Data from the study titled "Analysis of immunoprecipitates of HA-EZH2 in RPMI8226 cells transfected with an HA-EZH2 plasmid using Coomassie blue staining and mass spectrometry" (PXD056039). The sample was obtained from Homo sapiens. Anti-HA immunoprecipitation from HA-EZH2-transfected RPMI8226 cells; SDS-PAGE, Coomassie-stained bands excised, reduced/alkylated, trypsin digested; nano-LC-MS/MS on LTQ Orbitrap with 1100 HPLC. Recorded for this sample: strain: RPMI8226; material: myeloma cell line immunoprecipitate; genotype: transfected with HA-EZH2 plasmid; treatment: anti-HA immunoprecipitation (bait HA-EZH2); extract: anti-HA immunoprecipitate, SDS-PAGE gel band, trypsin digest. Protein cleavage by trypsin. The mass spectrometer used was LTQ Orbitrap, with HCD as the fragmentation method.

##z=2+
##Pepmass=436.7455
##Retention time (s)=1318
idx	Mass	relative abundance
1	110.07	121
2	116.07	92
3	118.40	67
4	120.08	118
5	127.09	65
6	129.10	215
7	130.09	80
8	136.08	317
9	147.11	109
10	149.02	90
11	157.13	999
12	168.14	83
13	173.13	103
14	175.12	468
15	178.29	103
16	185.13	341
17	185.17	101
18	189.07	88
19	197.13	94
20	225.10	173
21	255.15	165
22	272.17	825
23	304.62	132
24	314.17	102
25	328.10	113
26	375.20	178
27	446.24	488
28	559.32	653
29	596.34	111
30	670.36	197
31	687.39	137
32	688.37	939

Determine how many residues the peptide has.
Residues: 8.

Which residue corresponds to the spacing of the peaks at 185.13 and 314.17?
Measured gap 129.04 versus residue mass 129.04: a match to glutamate (E).

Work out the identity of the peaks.
y1 175.12
y3 375.20
y4 446.24
y5 559.32
y6 688.37
b2 185.13
b3 314.17
y6-H2O 670.36
a2 157.13

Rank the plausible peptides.
1) ALELAEAR | 0.99

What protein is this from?
TMF-regulated nuclear protein 1 (TRNP1, Q6NT89), residues 100 to 107.